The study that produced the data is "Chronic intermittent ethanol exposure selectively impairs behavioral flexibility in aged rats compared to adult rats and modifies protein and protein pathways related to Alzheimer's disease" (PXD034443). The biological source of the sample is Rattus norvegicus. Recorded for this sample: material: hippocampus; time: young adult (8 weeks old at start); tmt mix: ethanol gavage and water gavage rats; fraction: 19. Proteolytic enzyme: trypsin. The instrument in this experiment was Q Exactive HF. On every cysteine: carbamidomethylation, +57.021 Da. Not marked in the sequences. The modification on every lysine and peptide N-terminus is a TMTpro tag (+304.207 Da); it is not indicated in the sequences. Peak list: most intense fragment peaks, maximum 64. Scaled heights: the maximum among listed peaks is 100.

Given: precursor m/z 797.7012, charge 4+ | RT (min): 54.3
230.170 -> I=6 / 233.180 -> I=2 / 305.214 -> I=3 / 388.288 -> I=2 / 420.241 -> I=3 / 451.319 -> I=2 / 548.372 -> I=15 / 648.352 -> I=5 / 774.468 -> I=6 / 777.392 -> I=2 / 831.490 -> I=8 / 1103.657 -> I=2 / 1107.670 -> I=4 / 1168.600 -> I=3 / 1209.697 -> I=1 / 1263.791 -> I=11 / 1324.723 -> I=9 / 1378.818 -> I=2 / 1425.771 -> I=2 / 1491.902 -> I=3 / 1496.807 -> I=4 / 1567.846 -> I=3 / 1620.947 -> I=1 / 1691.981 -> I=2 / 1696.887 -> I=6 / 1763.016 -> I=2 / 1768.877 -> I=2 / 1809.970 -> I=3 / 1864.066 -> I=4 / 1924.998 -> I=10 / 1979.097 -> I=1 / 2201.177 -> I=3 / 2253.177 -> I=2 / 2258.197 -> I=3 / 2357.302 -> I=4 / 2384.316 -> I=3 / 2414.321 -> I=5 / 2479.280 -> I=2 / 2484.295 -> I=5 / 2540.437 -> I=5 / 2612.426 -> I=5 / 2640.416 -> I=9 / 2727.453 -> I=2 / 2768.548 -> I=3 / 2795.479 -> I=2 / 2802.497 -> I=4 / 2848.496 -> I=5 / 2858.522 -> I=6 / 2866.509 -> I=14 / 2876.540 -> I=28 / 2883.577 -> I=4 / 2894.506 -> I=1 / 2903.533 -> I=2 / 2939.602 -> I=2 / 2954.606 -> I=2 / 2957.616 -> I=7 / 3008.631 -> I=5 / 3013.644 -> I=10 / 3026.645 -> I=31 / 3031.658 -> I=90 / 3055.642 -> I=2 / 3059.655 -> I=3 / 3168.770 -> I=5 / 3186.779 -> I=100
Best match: DLDEKDTAAELDKGPEPK
Match probability: 0.99
Elemental formula: C115[13C]28H235N25[15N]8O46 | Monoisotopic mass: 3186.7766 Da | Mass error: -0.3 ppm | Share of listed intensity explained: 28% | Backbone bonds with an ion: 15 of 17 | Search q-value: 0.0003 | Observed mass: 3186.776 Da | Order not fixed by the main ion series: L2-D3, P15-E16
Peaks accounted for:
230.170 -> I=6 unassigned / 233.180 -> I=2 unassigned / 305.214 -> I=3 intact tag / 388.288 -> I=2 unassigned / 420.241 -> I=3 b1 / 451.319 -> I=2 y1 / 548.372 -> I=15 y2 / 648.352 -> I=5 b3 / 774.468 -> I=6 y4 / 777.392 -> I=2 b4 / 831.490 -> I=8 y5 / 1103.657 -> I=2 unassigned / 1107.670 -> I=4 unassigned / 1168.600 -> I=3 unassigned / 1209.697 -> I=1 b5 / 1263.791 -> I=11 y6 / 1324.723 -> I=9 b6 / 1378.818 -> I=2 y7 / 1425.771 -> I=2 b7 / 1491.902 -> I=3 y8 / 1496.807 -> I=4 b8 / 1567.846 -> I=3 b9 / 1620.947 -> I=1 y9 / 1691.981 -> I=2 y10 / 1696.887 -> I=6 b10 / 1763.016 -> I=2 y11 / 1768.877 -> I=2 unassigned / 1809.970 -> I=3 b11 / 1864.066 -> I=4 y12 / 1924.998 -> I=10 b12 / 1979.097 -> I=1 y13 / 2201.177 -> I=3 unassigned / 2253.177 -> I=2 unassigned / 2258.197 -> I=3 unassigned / 2357.302 -> I=4 b13 / 2384.316 -> I=3 unassigned / 2414.321 -> I=5 b14 / 2479.280 -> I=2 unassigned / 2484.295 -> I=5 unassigned / 2540.437 -> I=5 y15 / 2612.426 -> I=5 a16 / 2640.416 -> I=9 b16 / 2727.453 -> I=2 unassigned / 2768.548 -> I=3 y17 / 2795.479 -> I=2 unassigned / 2802.497 -> I=4 unassigned / 2848.496 -> I=5 unassigned / 2858.522 -> I=6 unassigned / 2866.509 -> I=14 unassigned / 2876.540 -> I=28 unassigned / 2883.577 -> I=4 unassigned / 2894.506 -> I=1 unassigned / 2903.533 -> I=2 unassigned / 2939.602 -> I=2 unassigned / 2954.606 -> I=2 unassigned / 2957.616 -> I=7 unassigned / 3008.631 -> I=5 unassigned / 3013.644 -> I=10 unassigned / 3026.645 -> I=31 unassigned / 3031.658 -> I=90 unassigned / 3055.642 -> I=2 unassigned / 3059.655 -> I=3 unassigned / 3168.770 -> I=5 unassigned / 3186.779 -> I=100 unassigned